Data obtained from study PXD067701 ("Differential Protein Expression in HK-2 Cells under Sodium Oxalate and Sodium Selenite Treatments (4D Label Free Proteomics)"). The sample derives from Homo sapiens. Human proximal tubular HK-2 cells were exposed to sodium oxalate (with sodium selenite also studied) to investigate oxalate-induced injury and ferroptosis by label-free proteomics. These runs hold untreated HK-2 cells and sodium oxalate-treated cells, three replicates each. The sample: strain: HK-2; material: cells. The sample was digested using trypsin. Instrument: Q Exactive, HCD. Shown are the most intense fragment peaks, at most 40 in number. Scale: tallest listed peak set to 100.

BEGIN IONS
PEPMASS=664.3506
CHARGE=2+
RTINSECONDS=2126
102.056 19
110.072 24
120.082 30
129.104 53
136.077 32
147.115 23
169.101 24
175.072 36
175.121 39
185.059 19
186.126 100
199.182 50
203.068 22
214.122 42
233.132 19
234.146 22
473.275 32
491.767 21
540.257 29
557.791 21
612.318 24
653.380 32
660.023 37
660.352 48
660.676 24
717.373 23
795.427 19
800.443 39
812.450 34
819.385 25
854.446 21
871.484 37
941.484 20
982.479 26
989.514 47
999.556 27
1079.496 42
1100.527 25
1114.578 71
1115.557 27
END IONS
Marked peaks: [(175.121, "y1 +R"), (653.380, "y5"), (800.443, "y6 +F"), (871.484, "y7 +A"), (999.556, "y8 +Q"), (1114.578, "y9 +D"), (557.791, "y9 2+"), (214.122, "b2 +NV"), (491.767, "y8-NH3 2+"), (186.126, "a2"), (102.056, "immonium E"), (110.072, "immonium H"), (120.082, "immonium F")]
Best candidate: NVDQAFHELVR - 0.99
Mods: none; Formula: C58H90N18O18; Mass error: +14.0 ppm; Bond coverage: 6 of 10; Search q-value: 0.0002; Measured neutral mass: 1326.687 Da; Cleavage: one end was not made by the enzyme; Residues whose order the peaks leave open: N1-V2, H7-V10